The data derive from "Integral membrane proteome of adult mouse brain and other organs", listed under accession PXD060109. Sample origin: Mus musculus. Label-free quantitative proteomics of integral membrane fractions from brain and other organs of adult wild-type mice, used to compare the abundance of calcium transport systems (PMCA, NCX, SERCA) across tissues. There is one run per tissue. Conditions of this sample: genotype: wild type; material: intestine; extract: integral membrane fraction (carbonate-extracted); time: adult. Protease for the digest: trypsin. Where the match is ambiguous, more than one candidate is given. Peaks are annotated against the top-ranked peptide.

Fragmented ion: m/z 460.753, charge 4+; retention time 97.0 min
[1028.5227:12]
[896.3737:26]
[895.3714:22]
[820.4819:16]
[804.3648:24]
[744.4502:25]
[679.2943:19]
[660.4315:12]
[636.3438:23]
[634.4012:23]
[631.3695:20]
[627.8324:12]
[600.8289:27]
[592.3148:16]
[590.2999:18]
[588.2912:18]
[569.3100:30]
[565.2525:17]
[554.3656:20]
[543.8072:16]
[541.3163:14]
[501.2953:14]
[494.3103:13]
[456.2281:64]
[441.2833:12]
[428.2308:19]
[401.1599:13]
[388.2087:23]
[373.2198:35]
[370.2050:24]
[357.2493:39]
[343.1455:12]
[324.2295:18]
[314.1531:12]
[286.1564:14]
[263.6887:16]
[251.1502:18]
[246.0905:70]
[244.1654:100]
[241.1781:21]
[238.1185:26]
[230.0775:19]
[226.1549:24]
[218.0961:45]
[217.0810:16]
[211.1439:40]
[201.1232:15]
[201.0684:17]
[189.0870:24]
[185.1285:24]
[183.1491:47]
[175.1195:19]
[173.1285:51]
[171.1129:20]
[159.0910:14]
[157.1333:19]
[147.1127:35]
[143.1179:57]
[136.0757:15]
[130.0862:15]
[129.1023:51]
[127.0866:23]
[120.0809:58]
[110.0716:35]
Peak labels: y1 +K 147.1127, y2 +P 244.1654, y3 +L 357.2493, y4 +H 494.3103, y5 +H 631.3695, y6 +L 744.4502, y9++ +DNI 543.8072, y10++ +N 600.8289, y11++ +A 636.3438, b2 +AC[Propionamide] 246.0905, b3 +P 343.1455, b4 +L 456.2281, b5 +L 569.3100, y1-H2O 129.1023, y1-NH3 130.0862, y2-H2O 226.1549, y10-NH3++ 592.3148, y11-NH3++ 627.8324, a2 218.0961, a4 428.2308, a5 541.3163, int. PLL 324.2295, int. LHH 388.2087, int. ILHH 501.2953, H immonium 110.0716
Peptide: AC[Propionamide]PLLANDNILHHLPK (moderate, 75%)
Measured neutral mass: 1838.983 Da